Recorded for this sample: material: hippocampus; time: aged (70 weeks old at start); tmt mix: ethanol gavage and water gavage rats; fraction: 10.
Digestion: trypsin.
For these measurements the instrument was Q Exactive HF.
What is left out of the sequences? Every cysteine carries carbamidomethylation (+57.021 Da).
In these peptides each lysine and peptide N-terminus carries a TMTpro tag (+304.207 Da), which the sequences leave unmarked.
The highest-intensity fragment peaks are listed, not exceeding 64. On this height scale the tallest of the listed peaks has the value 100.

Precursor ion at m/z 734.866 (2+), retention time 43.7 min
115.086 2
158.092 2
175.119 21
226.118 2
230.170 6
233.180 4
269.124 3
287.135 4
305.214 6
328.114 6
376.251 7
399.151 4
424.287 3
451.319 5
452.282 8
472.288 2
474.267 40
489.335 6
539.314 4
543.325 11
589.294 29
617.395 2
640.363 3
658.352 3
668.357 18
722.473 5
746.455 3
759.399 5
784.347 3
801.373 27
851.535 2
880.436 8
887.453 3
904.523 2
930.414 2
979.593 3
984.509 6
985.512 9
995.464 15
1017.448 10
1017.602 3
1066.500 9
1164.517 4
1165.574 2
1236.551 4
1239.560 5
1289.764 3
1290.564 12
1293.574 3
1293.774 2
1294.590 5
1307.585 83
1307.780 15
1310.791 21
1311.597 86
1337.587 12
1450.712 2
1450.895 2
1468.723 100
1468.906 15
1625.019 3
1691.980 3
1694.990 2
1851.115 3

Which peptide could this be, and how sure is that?
FSEPDDAVER
Confidence in the match: high, 99%

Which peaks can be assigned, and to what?
158.092 y1-NH3; 175.119 y1; 287.135 y2-NH3; 305.214 cleaved tag; 328.114 int. PDD; 399.151 int. PDDA; 424.287 a1; 452.282 b1; 474.267 y4; 539.314 b2; 589.294 y5; 640.363 a3; 668.357 b3; 784.347 y7-NH3; 801.373 y7; 880.436 b5; 930.414 y8; 995.464 b6; 1017.448 y9; 1066.500 b7; 1165.574 b8; 1468.723 prec

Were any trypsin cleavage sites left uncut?
There are none.